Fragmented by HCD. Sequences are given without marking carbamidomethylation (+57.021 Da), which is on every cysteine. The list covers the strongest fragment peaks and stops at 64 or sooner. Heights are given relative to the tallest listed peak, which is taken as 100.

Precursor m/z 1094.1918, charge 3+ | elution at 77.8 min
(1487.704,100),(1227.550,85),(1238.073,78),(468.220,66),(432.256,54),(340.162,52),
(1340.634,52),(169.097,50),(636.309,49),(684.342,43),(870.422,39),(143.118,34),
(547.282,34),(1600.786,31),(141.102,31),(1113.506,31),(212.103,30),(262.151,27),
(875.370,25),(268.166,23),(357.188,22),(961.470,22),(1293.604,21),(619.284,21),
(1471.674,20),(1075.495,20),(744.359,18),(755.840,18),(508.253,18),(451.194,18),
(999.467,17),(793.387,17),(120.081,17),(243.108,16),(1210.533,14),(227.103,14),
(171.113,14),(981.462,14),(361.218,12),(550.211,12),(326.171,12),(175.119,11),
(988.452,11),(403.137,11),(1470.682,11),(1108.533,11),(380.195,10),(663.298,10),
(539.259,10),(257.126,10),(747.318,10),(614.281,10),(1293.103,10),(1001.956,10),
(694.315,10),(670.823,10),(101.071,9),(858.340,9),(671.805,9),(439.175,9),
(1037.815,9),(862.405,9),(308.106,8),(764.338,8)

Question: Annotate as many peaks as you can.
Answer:
y(1) +R 175.12
y(2) +S 262.15
y(3) +V 361.22
y(4) +A 432.26
y(5) +D 547.28
y(6) +H 684.34
y(7) +W 870.42
y(8) +E 999.47
y(9) +N 1113.51
y(10) +N 1227.55
y(10)²⁺ 614.28
y(11) +I 1340.63
y(11)²⁺ 670.82
y(12) +F 1487.70
y(12)²⁺ 744.36
y(13) +I 1600.79
y(16)²⁺ +CNQ 1001.96
y(17)²⁺ +F 1075.50
y(20)²⁺ +PEV 1238.07
y(24)²⁺ 1471.67
b(2) +AV 171.11
b(3) +P 268.17
y(8)-H2O 981.46
y(10)-NH3 1210.53
y(12)-NH3 1470.68
y(21)-H2O²⁺ 1293.10
y(21)-NH3²⁺ 1293.60
a(2) 143.12
internal-PA-CO 141.10
internal-PA 169.10
internal-PN 212.10
internal-PE 227.10
internal-NQ 243.11
internal-QQ 257.13
internal-FC 308.11
internal-PEV 326.17
internal-PNQ 340.16
internal-PAPN 380.20
internal-CNQ 403.14
internal-WHD 439.18
internal-PNQQ 468.22
internal-PAPNQ 508.25
internal-FCNQ 550.21
internal-PAPNQQ 636.31
internal-PNQQPE 694.32
internal-PEVFCN 747.32
imm(Q) 101.07
imm(F) 120.08

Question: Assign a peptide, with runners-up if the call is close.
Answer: AVPAPNQQPEVFCNQIFINNEWHDAVSR
How sure: almost certain, 99%

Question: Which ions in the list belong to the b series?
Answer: b2 and b3.

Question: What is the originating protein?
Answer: Aldehyde dehydrogenase, mitochondrial (ALDH2, P05091), residues 24 to 51.

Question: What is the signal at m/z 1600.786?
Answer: For m/z 1600.786, the assignment is y(13): the last 13 residues (IFINNEWHDAVSR), charge 1+.